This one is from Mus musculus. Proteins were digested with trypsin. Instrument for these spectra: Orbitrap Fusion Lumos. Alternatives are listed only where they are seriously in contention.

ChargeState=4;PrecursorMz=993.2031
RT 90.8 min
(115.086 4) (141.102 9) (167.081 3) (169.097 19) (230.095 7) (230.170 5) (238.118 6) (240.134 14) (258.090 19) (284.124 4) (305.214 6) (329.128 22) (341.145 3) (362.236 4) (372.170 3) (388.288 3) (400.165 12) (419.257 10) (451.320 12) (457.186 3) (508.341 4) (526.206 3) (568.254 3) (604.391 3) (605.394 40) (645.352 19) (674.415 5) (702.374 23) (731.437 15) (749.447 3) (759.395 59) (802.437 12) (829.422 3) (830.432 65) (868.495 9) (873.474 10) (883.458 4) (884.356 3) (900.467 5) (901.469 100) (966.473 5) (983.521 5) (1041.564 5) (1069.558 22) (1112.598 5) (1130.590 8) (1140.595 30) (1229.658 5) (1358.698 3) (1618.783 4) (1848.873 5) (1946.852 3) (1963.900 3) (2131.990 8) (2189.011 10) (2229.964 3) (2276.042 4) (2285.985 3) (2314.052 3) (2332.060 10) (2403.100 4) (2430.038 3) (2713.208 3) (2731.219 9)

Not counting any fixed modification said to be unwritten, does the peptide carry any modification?
Yes. Reportable: a TMTpro tag on the N-terminus, carbamidomethylation on C13, phosphorylation on S32 and a TMTpro tag on K35.

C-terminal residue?
K, lysine.

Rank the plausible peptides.
(+304.21)-GGPEGGAAPAAPC(+57.02)AAGSGPADTEMEEVFDHGS(+79.97)PGK(+304.21) 99%

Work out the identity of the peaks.
451.320,y(1) +K(+304.21)
508.341,y(2) +G
605.394,y(3) +P
829.422,y(5) +GS(+79.97)
966.473,y(6) +H
1946.852,y(14)
2229.964,y(17) +PAD
362.236,b(1) +(+304.21)-G
419.257,b(2) +G
645.352,b(4) +PE
702.374,b(5) +G
759.395,b(6) +G
830.432,b(7) +A
901.469,b(8) +A
1069.558,b(10) +PA
1140.595,b(11) +A
674.415,y(4)-H3PO4
731.437,y(5)-H3PO4
868.495,y(6)-H3PO4
983.521,y(7)-H3PO4
1130.590,y(8)-H3PO4
1229.658,y(9)-H3PO4
1358.698,y(10)-H3PO4
1618.783,y(12)-H3PO4
1848.873,y(14)-H3PO4
1963.900,y(15)-H3PO4
2131.990,y(17)-H3PO4
2189.011,y(18)-H3PO4
2276.042,y(19)-H3PO4
883.458,b(8)-H2O
802.437,a(7)
873.474,a(8)
1041.564,a(10)
1112.598,a(11)
141.102,AP-CO internal
169.097,AP internal
230.095,PC(+57.02)-CO internal
240.134,AAP internal
258.090,PC(+57.02) internal
284.124,GPE internal
329.128,APC(+57.02) internal
341.145,GPEG internal
400.165,FDH internal
457.186,FDHG internal
568.254,PAAPC(+57.02)A internal
305.214,tag ion

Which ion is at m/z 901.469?
The ion at m/z 901.469 is b(8), corresponding to the first 8 residues (GGPEGGAA), charge 1+.